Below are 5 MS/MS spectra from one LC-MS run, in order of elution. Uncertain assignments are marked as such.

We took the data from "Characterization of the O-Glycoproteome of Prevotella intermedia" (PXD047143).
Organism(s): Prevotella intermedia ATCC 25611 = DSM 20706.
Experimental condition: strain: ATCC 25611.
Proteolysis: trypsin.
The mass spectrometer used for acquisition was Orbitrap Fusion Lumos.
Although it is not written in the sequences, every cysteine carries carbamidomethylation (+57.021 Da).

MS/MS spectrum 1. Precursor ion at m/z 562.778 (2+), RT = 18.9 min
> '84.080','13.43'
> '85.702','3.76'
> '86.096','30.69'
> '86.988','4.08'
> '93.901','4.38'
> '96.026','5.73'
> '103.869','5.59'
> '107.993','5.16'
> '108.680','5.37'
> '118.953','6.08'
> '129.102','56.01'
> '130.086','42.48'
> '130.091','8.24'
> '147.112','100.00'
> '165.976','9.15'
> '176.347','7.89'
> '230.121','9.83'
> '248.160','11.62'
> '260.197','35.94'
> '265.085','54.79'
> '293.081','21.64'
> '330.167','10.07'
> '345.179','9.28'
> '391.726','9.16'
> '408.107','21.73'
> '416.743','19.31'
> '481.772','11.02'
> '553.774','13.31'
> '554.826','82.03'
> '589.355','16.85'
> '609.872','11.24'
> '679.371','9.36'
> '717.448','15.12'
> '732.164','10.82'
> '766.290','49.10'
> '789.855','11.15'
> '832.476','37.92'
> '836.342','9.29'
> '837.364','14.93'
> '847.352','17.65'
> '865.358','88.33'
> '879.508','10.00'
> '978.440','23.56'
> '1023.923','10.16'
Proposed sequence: M[Dioxidation]EDKTEVIK 0.90
Formula: C46H81N11O19S
Assignments:
> '84.080','13.43' = immonium K-NH3
> '85.702','3.76' = ?
> '86.096','30.69' = immonium L/I
> '86.988','4.08' = ?
> '93.901','4.38' = ?
> '96.026','5.73' = ?
> '103.869','5.59' = ?
> '107.993','5.16' = ?
> '108.680','5.37' = ?
> '118.953','6.08' = ?
> '129.102','56.01' = y1-H2O
> '130.086','42.48' = y1-NH3
> '130.091','8.24' = ?
> '147.112','100.00' = y1
> '165.976','9.15' = ?
> '176.347','7.89' = ?
> '230.121','9.83' = ?
> '248.160','11.62' = ?
> '260.197','35.94' = y2
> '265.085','54.79' = a2
> '293.081','21.64' = b2
> '330.167','10.07' = internal-TEV
> '345.179','9.28' = internal-DKT
> '391.726','9.16' = ?
> '408.107','21.73' = b3
> '416.743','19.31' = y7^2
> '481.772','11.02' = ?
> '553.774','13.31' = parent-H2O^2
> '554.826','82.03' = ?
> '589.355','16.85' = y5
> '609.872','11.24' = ?
> '679.371','9.36' = ?
> '717.448','15.12' = y6
> '732.164','10.82' = ?
> '766.290','49.10' = b6
> '789.855','11.15' = ?
> '832.476','37.92' = y7
> '836.342','9.29' = ?
> '837.364','14.93' = a7
> '847.352','17.65' = b7-H2O
> '865.358','88.33' = b7
> '879.508','10.00' = ?
> '978.440','23.56' = b8
> '1023.923','10.16' = ?

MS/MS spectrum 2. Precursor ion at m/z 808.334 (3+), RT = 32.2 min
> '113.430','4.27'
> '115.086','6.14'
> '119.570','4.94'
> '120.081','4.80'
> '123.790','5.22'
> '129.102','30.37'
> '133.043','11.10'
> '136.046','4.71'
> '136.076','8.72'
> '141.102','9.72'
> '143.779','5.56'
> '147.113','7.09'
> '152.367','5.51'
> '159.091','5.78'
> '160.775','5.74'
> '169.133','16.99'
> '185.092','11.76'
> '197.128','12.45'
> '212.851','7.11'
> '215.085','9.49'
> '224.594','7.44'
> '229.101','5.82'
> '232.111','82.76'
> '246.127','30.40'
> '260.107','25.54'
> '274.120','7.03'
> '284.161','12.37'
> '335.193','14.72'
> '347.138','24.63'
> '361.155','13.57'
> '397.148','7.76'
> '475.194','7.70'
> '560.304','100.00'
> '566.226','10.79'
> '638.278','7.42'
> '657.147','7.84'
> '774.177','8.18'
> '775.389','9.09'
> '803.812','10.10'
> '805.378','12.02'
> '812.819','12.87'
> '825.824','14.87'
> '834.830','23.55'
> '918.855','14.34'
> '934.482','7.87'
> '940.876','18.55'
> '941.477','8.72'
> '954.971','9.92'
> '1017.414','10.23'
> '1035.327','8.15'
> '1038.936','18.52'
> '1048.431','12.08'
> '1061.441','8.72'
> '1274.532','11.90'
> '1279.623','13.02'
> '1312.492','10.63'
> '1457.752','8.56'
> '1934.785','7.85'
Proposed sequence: CVSPVPDPSATPEDEEDPQSTK with a calcium ion in place of two protons (+37.947 Da); the site is not settled 0.40
Assignments:
> '113.430','4.27' = ?
> '115.086','6.14' = ?
> '119.570','4.94' = ?
> '120.081','4.80' = ?
> '123.790','5.22' = ?
> '129.102','30.37' = y1-H2O
> '133.043','11.10' = a1
> '136.046','4.71' = ?
> '136.076','8.72' = ?
> '141.102','9.72' = ?
> '143.779','5.56' = ?
> '147.113','7.09' = y1
> '152.367','5.51' = ?
> '159.091','5.78' = ?
> '160.775','5.74' = ?
> '169.133','16.99' = internal-PV-CO
> '185.092','11.76' = internal-SP
> '197.128','12.45' = internal-PV
> '212.851','7.11' = ?
> '215.085','9.49' = ?
> '224.594','7.44' = ?
> '229.101','5.82' = ?
> '232.111','82.76' = a2
> '246.127','30.40' = ?
> '260.107','25.54' = b2
> '274.120','7.03' = ?
> '284.161','12.37' = internal-VSP
> '335.193','14.72' = y3
> '347.138','24.63' = b3
> '361.155','13.57' = ?
> '397.148','7.76' = ?
> '475.194','7.70' = ?
> '560.304','100.00' = y5
> '566.226','10.79' = ?
> '638.278','7.42' = ?
> '657.147','7.84' = ?
> '774.177','8.18' = ?
> '775.389','9.09' = ?
> '803.812','10.10' = ?
> '805.378','12.02' = ?
> '812.819','12.87' = ?
> '825.824','14.87' = y15-H2O^2
> '834.830','23.55' = y15^2
> '918.855','14.34' = ?
> '934.482','7.87' = ?
> '940.876','18.55' = y17^2
> '941.477','8.72' = ?
> '954.971','9.92' = ?
> '1017.414','10.23' = ?
> '1035.327','8.15' = ?
> '1038.936','18.52' = y19^2
> '1048.431','12.08' = y9
> '1061.441','8.72' = ?
> '1274.532','11.90' = ?
> '1279.623','13.02' = ?
> '1312.492','10.63' = y11
> '1457.752','8.56' = ?
> '1934.785','7.85' = ?

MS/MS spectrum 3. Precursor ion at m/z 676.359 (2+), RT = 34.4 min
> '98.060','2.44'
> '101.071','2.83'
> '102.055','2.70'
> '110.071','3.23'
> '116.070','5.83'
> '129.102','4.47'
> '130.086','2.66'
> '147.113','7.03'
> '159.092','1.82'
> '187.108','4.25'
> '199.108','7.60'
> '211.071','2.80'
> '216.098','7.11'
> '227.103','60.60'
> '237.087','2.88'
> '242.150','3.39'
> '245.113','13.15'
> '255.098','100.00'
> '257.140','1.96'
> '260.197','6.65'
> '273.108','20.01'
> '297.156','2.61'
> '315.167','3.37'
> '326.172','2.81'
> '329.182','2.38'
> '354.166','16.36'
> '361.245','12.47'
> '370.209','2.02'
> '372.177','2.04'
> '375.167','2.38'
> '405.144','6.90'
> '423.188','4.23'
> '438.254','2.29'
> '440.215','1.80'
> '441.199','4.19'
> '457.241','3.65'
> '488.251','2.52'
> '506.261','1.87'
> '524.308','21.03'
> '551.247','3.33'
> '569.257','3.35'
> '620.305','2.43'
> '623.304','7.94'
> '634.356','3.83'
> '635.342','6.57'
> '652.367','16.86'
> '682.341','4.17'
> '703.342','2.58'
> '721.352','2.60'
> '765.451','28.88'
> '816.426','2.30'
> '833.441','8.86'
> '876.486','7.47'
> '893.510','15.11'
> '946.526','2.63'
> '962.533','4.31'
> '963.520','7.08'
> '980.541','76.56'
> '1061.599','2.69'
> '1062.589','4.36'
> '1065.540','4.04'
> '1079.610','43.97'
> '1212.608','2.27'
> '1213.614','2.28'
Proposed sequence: [Acetyl]-TEVSQLQYTLK 0.55
Assignments:
> '98.060','2.44' = ?
> '101.071','2.83' = immonium Q
> '102.055','2.70' = immonium E
> '110.071','3.23' = ?
> '116.070','5.83' = a1
> '129.102','4.47' = y1-H2O
> '130.086','2.66' = y1-NH3
> '147.113','7.03' = y1
> '159.092','1.82' = ?
> '187.108','4.25' = internal-VS
> '199.108','7.60' = ?
> '211.071','2.80' = ?
> '216.098','7.11' = internal-SQ
> '227.103','60.60' = ?
> '237.087','2.88' = ?
> '242.150','3.39' = internal-QL
> '245.113','13.15' = a2
> '255.098','100.00' = b2-H2O
> '257.140','1.96' = ?
> '260.197','6.65' = y2
> '273.108','20.01' = b2
> '297.156','2.61' = internal-VSQ-H2O
> '315.167','3.37' = internal-VSQ
> '326.172','2.81' = ?
> '329.182','2.38' = internal-SQL
> '354.166','16.36' = b3-H2O
> '361.245','12.47' = y3
> '370.209','2.02' = internal-QLQ
> '372.177','2.04' = b3
> '375.167','2.38' = ?
> '405.144','6.90' = ?
> '423.188','4.23' = ?
> '438.254','2.29' = y7-H2O^2
> '440.215','1.80' = ?
> '441.199','4.19' = b4-H2O
> '457.241','3.65' = internal-SQLQ
> '488.251','2.52' = ?
> '506.261','1.87' = internal-LQYT
> '524.308','21.03' = y4
> '551.247','3.33' = ?
> '569.257','3.35' = b5-H2O
> '620.305','2.43' = ?
> '623.304','7.94' = ?
> '634.356','3.83' = y5-H2O
> '635.342','6.57' = y5-NH3
> '652.367','16.86' = y5
> '682.341','4.17' = b6-H2O
> '703.342','2.58' = ?
> '721.352','2.60' = ?
> '765.451','28.88' = y6
> '816.426','2.30' = ?
> '833.441','8.86' = ?
> '876.486','7.47' = y7-NH3
> '893.510','15.11' = y7
> '946.526','2.63' = ?
> '962.533','4.31' = y8-H2O
> '963.520','7.08' = y8-NH3
> '980.541','76.56' = y8
> '1061.599','2.69' = y9-H2O
> '1062.589','4.36' = y9-NH3
> '1065.540','4.04' = ?
> '1079.610','43.97' = y9
> '1212.608','2.27' = ?
> '1213.614','2.28' = ?

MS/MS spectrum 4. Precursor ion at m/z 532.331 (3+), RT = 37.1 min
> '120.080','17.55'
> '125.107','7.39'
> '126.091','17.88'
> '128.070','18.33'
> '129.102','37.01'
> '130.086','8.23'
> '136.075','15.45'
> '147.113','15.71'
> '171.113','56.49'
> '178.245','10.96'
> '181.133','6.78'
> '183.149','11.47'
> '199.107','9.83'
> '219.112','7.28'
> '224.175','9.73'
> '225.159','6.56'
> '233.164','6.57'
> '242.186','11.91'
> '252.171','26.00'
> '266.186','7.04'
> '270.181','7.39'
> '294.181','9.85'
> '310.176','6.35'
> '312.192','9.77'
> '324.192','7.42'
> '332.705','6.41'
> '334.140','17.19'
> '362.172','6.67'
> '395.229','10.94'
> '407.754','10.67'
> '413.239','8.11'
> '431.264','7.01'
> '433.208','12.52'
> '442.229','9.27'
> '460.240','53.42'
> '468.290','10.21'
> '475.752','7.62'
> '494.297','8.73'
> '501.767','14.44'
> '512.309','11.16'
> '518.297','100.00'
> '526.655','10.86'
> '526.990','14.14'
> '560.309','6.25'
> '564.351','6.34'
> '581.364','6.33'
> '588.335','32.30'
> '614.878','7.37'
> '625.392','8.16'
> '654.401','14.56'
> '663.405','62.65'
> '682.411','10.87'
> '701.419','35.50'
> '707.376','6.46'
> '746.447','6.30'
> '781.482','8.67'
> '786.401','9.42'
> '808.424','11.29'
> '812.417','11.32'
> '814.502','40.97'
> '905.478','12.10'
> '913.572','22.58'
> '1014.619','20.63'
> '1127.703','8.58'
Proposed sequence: [Acetyl]-KVPTLTVIIKPTDK 0.90
Formula: C74H131N17O21
Assignments:
> '120.080','17.55' = ?
> '125.107','7.39' = ?
> '126.091','17.88' = ?
> '128.070','18.33' = ?
> '129.102','37.01' = y1-H2O
> '130.086','8.23' = y1-NH3
> '136.075','15.45' = ?
> '147.113','15.71' = y1
> '171.113','56.49' = b1
> '178.245','10.96' = ?
> '181.133','6.78' = ?
> '183.149','11.47' = ?
> '199.107','9.83' = internal-PT
> '219.112','7.28' = ?
> '224.175','9.73' = ?
> '225.159','6.56' = ?
> '233.164','6.57' = ?
> '242.186','11.91' = a2
> '252.171','26.00' = b2-H2O
> '266.186','7.04' = ?
> '270.181','7.39' = b2
> '294.181','9.85' = internal-PTL-H2O
> '310.176','6.35' = ?
> '312.192','9.77' = internal-PTL
> '324.192','7.42' = ?
> '332.705','6.41' = b6-H2O^2
> '334.140','17.19' = ?
> '362.172','6.67' = ?
> '395.229','10.94' = ?
> '407.754','10.67' = y7^2
> '413.239','8.11' = internal-PTLT
> '431.264','7.01' = ?
> '433.208','12.52' = ?
> '442.229','9.27' = y4-H2O
> '460.240','53.42' = y4
> '468.290','10.21' = ?
> '475.752','7.62' = ?
> '494.297','8.73' = ?
> '501.767','14.44' = ?
> '512.309','11.16' = internal-PTLTV
> '518.297','100.00' = ?
> '526.655','10.86' = parent-NH3^3
> '526.990','14.14' = parent-NH3^3 iso1
> '560.309','6.25' = ?
> '564.351','6.34' = y10^2
> '581.364','6.33' = b5
> '588.335','32.30' = y5
> '614.878','7.37' = y11^2
> '625.392','8.16' = internal-PTLTVI
> '654.401','14.56' = y12-H2O^2
> '663.405','62.65' = y12^2
> '682.411','10.87' = b6
> '701.419','35.50' = y6
> '707.376','6.46' = ?
> '746.447','6.30' = ?
> '781.482','8.67' = b7
> '786.401','9.42' = ?
> '808.424','11.29' = ?
> '812.417','11.32' = ?
> '814.502','40.97' = y7
> '905.478','12.10' = ?
> '913.572','22.58' = y8
> '1014.619','20.63' = y9
> '1127.703','8.58' = y10

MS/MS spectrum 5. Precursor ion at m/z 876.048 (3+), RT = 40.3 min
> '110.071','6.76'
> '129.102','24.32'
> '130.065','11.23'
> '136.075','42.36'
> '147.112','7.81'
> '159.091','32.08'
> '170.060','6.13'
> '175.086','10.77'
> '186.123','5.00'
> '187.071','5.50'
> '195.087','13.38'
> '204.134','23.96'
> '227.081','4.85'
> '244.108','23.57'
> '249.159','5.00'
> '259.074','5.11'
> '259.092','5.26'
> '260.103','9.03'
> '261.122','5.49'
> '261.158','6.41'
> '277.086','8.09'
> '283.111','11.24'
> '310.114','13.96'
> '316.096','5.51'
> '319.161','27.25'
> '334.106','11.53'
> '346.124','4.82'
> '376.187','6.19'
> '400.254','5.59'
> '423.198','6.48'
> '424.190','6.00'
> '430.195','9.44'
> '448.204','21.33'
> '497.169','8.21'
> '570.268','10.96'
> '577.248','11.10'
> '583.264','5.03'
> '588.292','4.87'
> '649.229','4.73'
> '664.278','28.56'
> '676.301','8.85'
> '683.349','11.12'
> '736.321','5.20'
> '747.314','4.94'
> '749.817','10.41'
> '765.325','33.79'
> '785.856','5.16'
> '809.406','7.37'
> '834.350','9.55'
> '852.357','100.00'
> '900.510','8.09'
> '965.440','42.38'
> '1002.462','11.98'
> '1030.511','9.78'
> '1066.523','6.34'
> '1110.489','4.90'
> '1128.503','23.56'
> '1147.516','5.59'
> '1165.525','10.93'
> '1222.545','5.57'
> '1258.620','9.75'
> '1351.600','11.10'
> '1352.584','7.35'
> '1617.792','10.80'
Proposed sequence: WGLGW[Oxidation]KEEYGEM[Oxidation]YLSTSEEDGK 0.70
Assignments:
> '110.071','6.76' = ?
> '129.102','24.32' = y1-H2O
> '130.065','11.23' = ?
> '136.075','42.36' = immonium Y
> '147.112','7.81' = y1
> '159.091','32.08' = immonium W
> '170.060','6.13' = ?
> '175.086','10.77' = ?
> '186.123','5.00' = y2-H2O
> '187.071','5.50' = internal-GE
> '195.087','13.38' = ?
> '204.134','23.96' = y2
> '227.081','4.85' = ?
> '244.108','23.57' = b2
> '249.159','5.00' = ?
> '259.074','5.11' = internal-EM[Oxidation]-H2O
> '259.092','5.26' = internal-EE
> '260.103','9.03' = internal-GW[Oxidation]
> '261.122','5.49' = ?
> '261.158','6.41' = ?
> '277.086','8.09' = internal-EM[Oxidation]
> '283.111','11.24' = ?
> '310.114','13.96' = ?
> '316.096','5.51' = internal-GEM[Oxidation]-H2O
> '319.161','27.25' = y3
> '334.106','11.53' = internal-GEM[Oxidation]
> '346.124','4.82' = internal-SEE
> '376.187','6.19' = ?
> '400.254','5.59' = ?
> '423.198','6.48' = ?
> '424.190','6.00' = internal-M[Oxidation]YL
> '430.195','9.44' = y4-H2O
> '448.204','21.33' = y4
> '497.169','8.21' = internal-YGEM[Oxidation]
> '570.268','10.96' = ?
> '577.248','11.10' = y5
> '583.264','5.03' = b9^2
> '588.292','4.87' = ?
> '649.229','4.73' = ?
> '664.278','28.56' = y6
> '676.301','8.85' = b11^2
> '683.349','11.12' = ?
> '736.321','5.20' = ?
> '747.314','4.94' = y7-H2O
> '749.817','10.41' = b12^2
> '765.325','33.79' = y7
> '785.856','5.16' = ?
> '809.406','7.37' = ?
> '834.350','9.55' = y8-H2O
> '852.357','100.00' = y8
> '900.510','8.09' = ?
> '965.440','42.38' = y9
> '1002.462','11.98' = b8
> '1030.511','9.78' = ?
> '1066.523','6.34' = ?
> '1110.489','4.90' = y10-H2O
> '1128.503','23.56' = y10
> '1147.516','5.59' = b9-H2O
> '1165.525','10.93' = b9
> '1222.545','5.57' = b10
> '1258.620','9.75' = ?
> '1351.600','11.10' = b11
> '1352.584','7.35' = ?
> '1617.792','10.80' = ?